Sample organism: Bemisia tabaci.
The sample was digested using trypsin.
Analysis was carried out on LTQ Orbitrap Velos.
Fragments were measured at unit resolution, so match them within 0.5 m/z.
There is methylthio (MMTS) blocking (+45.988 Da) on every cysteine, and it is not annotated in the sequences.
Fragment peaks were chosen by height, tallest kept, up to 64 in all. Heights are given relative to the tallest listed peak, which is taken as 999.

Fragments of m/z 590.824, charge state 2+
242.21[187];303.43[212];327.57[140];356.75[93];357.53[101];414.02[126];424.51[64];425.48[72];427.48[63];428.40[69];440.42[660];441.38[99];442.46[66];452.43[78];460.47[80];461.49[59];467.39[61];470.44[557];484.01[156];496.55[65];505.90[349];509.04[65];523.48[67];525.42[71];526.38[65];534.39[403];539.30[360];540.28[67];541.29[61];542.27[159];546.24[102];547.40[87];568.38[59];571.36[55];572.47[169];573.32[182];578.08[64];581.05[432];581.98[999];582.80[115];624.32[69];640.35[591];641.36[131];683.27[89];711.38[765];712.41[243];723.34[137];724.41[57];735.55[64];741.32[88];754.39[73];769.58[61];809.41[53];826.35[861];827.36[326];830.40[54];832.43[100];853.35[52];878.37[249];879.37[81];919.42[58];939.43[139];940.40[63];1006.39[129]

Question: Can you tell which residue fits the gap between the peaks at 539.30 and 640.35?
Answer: The spacing of 101.05 matches threonine (T), whose residue mass is 101.05.

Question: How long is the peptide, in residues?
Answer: Residue count: 11.

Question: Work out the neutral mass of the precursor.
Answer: With 1.00728 as the proton mass, (m/z − 1.00728) × 2 = 1179.633 Da.

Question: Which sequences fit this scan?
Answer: LGALDATVHQR (confidence 99%)

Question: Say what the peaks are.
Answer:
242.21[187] b3;303.43[212] unknown;327.57[140] unknown;356.75[93] unknown;357.53[101] unknown;414.02[126] y7²⁺;424.51[64] unknown;425.48[72] unknown;427.48[63] unknown;428.40[69] unknown;440.42[660] y3;441.38[99] y3 isotope;442.46[66] unknown;452.43[78] unknown;460.47[80] unknown;461.49[59] unknown;467.39[61] unknown;470.44[557] y8²⁺ or b5;484.01[156] unknown;496.55[65] unknown;505.90[349] y9²⁺;509.04[65] unknown;523.48[67] unknown;525.42[71] unknown;526.38[65] unknown;534.39[403] y10²⁺;539.30[360] y4;540.28[67] y4 isotope;541.29[61] unknown;542.27[159] unknown;546.24[102] unknown;547.40[87] unknown;568.38[59] unknown;571.36[55] unknown;572.47[169] unknown;573.32[182] unknown;578.08[64] unknown;581.05[432] unknown;581.98[999] p-H2O²⁺;582.80[115] unknown;624.32[69] b7-H2O;640.35[591] y5;641.36[131] y5 isotope;683.27[89] unknown;711.38[765] y6;712.41[243] y6 isotope;723.34[137] b8-H2O;724.41[57] b8-H2O isotope;735.55[64] unknown;741.32[88] b8;754.39[73] unknown;769.58[61] unknown;809.41[53] y7-NH3;826.35[861] y7;827.36[326] y7 isotope;830.40[54] unknown;832.43[100] unknown;853.35[52] unknown;878.37[249] b9;879.37[81] b9 isotope;919.42[58] unknown;939.43[139] y8;940.40[63] y8 isotope;1006.39[129] b10

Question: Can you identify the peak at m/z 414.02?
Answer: m/z 414.02 is identified as y7²⁺, representing the last 7 residues (DATVHQR), charge 2+.

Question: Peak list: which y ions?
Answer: y3, y4, y5, y6, y7, y8, y9 and y10.

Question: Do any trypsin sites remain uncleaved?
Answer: Count: 0.

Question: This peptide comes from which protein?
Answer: protein disulfide-isomerase (BEMITA_LOCUS8175, A0A9P0ADP1), residues 206 to 216.